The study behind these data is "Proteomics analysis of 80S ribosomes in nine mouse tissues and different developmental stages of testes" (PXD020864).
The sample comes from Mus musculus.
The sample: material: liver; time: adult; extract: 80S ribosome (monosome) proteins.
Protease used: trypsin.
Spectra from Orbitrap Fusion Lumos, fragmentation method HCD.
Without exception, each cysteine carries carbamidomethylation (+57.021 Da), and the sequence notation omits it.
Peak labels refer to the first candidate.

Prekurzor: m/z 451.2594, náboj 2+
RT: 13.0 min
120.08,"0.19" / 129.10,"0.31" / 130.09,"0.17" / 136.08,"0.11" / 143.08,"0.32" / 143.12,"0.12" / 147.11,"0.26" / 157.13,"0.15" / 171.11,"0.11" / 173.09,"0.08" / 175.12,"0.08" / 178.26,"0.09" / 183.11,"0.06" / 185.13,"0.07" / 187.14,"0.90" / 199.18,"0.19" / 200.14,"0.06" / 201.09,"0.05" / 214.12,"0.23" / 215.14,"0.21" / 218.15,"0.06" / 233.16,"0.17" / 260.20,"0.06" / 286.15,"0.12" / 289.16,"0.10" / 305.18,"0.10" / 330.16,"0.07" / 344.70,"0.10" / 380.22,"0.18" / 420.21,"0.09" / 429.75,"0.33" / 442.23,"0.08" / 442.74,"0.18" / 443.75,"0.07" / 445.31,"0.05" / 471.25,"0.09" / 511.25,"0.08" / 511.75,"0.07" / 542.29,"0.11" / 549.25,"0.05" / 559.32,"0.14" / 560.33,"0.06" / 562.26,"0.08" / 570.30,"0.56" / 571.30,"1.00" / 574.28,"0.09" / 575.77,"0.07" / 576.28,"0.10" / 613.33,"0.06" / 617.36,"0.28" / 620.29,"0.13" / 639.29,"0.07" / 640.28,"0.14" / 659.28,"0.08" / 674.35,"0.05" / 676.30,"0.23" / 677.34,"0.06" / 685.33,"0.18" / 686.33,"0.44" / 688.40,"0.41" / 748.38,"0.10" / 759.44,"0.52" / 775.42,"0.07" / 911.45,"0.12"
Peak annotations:
759.44: y8
688.40: y7
143.08: b1
129.10: y1-H2O
617.36: y6
147.11: y1
214.12: b2
380.22: y8²⁺
130.09: y1-NH3
344.70: y7²⁺
200.14: y2-H2O
218.15: y2
445.31: y4
Best match: (+43.01)-VAAGDKVAK
Est. probability: 80%
Close rivals: other [20%]
Neutral mass: 900.504 Da